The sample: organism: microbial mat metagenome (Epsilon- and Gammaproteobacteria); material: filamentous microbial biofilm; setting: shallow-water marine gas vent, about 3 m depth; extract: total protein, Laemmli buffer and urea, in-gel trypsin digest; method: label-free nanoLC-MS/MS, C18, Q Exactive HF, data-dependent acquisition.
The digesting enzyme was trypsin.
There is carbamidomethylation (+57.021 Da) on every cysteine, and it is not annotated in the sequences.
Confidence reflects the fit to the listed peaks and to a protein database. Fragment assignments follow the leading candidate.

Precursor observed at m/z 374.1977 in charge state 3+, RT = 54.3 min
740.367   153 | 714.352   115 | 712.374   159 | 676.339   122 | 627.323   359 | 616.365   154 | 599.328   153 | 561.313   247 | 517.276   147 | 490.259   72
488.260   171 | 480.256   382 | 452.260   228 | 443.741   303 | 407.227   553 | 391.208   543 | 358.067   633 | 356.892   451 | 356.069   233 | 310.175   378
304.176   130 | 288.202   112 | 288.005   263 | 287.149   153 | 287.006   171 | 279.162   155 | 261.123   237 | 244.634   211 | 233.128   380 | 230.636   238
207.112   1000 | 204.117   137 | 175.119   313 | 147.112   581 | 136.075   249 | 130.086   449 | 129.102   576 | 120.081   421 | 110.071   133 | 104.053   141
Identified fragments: 120.081 is Imm-F | 129.102 is y1-H2O | 130.086 is y1-NH3 | 136.075 is Imm-Y | 147.112 is y1 | 204.117 is y3++ | 207.112 is a2 | 233.128 is PY-CO internal | 244.634 is b4++ | 261.123 is PY internal | 304.176 is FR internal | 310.175 is y2 | 391.208 is b3 | 407.227 is y3 | 443.741 is y7++ | 480.256 is RPPE internal | 488.260 is b4 | 517.276 is y8++ | 714.352 is b6
Top candidate: SFRPPEPYK (85%)
Molecular formula: C53H77N13O14 | Calculated monoisotopic mass: 1119.5713 Da | Explained intensity: 60% | Bonds covered: 7 of 8 | Neutral mass: 1119.571 Da